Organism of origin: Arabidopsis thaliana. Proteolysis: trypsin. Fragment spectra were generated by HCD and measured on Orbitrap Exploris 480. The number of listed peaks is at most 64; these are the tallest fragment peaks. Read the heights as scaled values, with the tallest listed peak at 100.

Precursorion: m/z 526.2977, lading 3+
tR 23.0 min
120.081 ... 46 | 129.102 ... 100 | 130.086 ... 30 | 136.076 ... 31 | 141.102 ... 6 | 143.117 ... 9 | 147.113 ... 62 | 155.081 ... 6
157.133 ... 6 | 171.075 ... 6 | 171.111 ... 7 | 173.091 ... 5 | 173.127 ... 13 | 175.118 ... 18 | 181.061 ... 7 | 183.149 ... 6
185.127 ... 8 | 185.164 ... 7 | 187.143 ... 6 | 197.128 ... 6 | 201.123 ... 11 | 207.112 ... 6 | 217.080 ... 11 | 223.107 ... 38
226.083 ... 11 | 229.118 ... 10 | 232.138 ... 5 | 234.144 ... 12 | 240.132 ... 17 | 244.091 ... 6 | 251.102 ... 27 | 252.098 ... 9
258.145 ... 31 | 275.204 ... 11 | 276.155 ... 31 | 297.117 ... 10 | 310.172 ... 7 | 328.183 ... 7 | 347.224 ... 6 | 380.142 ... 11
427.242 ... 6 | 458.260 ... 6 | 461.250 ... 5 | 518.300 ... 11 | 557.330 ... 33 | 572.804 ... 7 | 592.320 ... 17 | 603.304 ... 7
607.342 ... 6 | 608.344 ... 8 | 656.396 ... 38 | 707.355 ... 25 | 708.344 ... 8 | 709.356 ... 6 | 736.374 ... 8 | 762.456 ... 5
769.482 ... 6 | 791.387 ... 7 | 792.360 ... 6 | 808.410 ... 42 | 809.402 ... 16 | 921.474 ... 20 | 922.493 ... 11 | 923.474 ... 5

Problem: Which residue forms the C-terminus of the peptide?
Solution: K, that is, lysine.

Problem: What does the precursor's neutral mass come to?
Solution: The value is 1575.871 Da, the product of (m/z − 1.00728) and 3.

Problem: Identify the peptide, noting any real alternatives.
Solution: KTVEVVLTDTSEKK
Match confidence: very strong, 99%

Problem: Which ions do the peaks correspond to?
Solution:
mz,ion
147.11,y(1)
275.20,y(2)
707.36,y(6)
808.41,y(7)
461.25,y(8)²⁺
458.26,b(4)
557.33,b(5)
656.40,b(6)
769.48,b(7)
129.10,y(1)-H2O
130.09,y(1)-NH3
791.39,y(7)-NH3

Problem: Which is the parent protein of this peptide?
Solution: Protein AIG2 B (AIG2B, Q9MBH2), residues 90 to 103; number of other genes with the same peptide: 3.